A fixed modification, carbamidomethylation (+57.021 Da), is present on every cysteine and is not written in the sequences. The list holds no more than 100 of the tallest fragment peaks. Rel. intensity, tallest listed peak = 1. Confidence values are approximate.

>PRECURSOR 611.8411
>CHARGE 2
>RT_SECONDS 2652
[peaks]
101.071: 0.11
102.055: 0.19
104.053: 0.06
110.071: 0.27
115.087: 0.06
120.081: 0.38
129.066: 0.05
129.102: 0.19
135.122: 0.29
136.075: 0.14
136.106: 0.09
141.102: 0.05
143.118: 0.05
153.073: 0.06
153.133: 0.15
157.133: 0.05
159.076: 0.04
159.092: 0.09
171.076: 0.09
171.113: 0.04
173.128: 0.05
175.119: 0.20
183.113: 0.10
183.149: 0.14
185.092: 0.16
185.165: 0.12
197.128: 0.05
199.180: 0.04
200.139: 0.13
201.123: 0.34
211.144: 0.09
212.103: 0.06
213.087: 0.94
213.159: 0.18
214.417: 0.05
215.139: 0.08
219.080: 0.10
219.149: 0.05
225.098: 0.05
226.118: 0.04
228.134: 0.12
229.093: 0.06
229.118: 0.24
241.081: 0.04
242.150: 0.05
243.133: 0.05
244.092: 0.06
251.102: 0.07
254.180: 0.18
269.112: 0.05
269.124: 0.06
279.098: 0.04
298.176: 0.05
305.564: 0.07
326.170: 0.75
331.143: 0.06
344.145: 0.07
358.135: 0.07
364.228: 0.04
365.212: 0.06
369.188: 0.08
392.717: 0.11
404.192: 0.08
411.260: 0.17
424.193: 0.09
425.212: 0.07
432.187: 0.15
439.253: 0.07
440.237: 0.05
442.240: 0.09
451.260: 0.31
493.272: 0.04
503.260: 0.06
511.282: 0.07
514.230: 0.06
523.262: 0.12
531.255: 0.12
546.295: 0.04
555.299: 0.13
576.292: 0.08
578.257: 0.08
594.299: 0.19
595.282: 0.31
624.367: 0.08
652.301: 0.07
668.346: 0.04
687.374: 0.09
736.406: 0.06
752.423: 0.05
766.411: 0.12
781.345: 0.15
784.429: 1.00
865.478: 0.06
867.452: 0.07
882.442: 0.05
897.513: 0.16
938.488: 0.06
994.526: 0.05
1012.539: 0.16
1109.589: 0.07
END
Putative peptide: LPDLPGNYVTK[Label:13C(6)] (prob. 99%)
Molecular formula: C50[13C]6H89N13O17
Theoretical neutral mass: 1221.6701 Da
Matched intensity: 35%
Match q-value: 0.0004
From protein: Pregnancy zone protein (Pzp, Q61838)
Protein positions: 1323-1333
Species: Mus musculus
Order taken from the database: G6-V9
Assignments: 135.12 [y1-H2O] | 136.08 [immonium Y] | 136.11 [y1-NH3] | 153.13 [y1] | 183.15 [a2] | 211.14 [b2] | 254.18 [y2] | 269.12 [internal-PGN] | 298.18 [a3] | 326.17 [b3] | 392.72 [y7^2+] | 411.26 [a4] | 432.19 [internal-PGNY] | 439.25 [b4] | 531.26 [internal-PGNYV] | 546.30 [y10-H2O^2+] | 555.30 [y10^2+] | 687.37 [y6] | 766.41 [y7-H2O] | 784.43 [y7] | 897.51 [y8] | 994.53 [y9-H2O] | 1012.54 [y9] | 1109.59 [y10]

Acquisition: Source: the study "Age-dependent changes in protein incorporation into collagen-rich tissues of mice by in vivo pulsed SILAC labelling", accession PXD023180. Sample origin: Mus musculus. Sample conditions: treatment: pulsed SILAC heavy lysine diet. The digestion used trypsin. Fragmentation was carried out by HCD.